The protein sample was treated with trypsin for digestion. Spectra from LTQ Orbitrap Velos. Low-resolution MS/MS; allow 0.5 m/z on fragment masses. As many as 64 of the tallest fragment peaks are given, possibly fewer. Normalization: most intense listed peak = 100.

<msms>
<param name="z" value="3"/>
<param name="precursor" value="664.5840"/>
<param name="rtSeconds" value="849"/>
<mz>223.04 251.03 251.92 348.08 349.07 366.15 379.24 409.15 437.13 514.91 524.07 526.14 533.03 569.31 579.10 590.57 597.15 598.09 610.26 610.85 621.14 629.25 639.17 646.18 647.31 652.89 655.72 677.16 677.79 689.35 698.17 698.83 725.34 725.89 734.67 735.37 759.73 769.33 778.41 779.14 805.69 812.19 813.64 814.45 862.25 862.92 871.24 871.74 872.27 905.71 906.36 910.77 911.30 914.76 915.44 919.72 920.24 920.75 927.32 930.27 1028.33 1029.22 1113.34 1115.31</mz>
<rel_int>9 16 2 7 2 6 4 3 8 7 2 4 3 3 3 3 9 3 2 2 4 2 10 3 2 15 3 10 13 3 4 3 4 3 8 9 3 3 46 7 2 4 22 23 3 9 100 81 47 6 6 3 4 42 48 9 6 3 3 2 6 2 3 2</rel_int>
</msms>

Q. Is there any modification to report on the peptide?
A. No modification to report.

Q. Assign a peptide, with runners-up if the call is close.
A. YSDASDCHGEDSQAFCEK
Probability correct: 0.99

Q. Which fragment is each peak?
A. a2 (223.04) | b2 (251.03) | b3-H2O (348.08) | b3 (366.15) | y3 (379.24) | b4 (437.13) | b5 (524.07) | y4 (526.14) | y5 (597.15) | y5 M+1 (598.09) | b6-H2O (621.14) | b6 (639.17) | y12++ (677.16) | b13++ (698.17) | y6 (725.34) | y13++ (734.67) | y14++ (778.41) | y7 (812.19) | y15++ (813.64) | y16++ (871.24) | y17++ (914.76) | y8 (927.32) | y10 (1113.34)

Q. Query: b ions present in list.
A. b2, b3, b4, b5, b6 and b13.

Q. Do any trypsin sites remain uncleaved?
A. Zero.